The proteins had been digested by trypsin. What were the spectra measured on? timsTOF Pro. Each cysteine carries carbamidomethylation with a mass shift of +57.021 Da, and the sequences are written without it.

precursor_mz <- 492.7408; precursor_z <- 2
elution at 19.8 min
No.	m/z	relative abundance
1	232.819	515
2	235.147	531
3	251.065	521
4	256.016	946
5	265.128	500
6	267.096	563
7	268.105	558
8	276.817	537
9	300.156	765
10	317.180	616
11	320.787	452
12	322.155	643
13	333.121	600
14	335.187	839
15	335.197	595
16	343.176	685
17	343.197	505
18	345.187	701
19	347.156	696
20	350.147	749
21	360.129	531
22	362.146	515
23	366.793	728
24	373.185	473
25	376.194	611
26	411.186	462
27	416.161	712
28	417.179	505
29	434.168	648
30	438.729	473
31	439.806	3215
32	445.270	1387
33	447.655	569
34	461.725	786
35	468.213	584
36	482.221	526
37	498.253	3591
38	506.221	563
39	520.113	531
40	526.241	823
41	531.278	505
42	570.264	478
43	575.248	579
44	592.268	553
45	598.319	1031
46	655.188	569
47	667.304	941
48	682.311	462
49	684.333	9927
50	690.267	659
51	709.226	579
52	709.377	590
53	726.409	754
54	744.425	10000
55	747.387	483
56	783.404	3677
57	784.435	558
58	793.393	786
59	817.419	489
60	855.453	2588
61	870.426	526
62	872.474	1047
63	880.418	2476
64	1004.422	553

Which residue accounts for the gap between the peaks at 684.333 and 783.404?
The interval measures 99.071 and matches valine (V), residue mass 99.068.

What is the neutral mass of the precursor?
983.467 Da. Working: subtract the proton mass 1.00728 from the m/z, then multiply by 2.

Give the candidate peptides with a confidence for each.
NSVWYTSK
Confidence: very high, 99%

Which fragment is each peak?
335.197  y3
498.253  y4
684.333  y5
783.404  y6
870.426  y7
317.180  y3-18
667.304  y5-17
373.185  internal SVW

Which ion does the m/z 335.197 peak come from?
The peak at m/z 335.197 is the ion y3, which here means the last 3 residues (TSK), charge 1+.

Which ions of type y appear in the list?
y3, y4, y5, y6 and y7.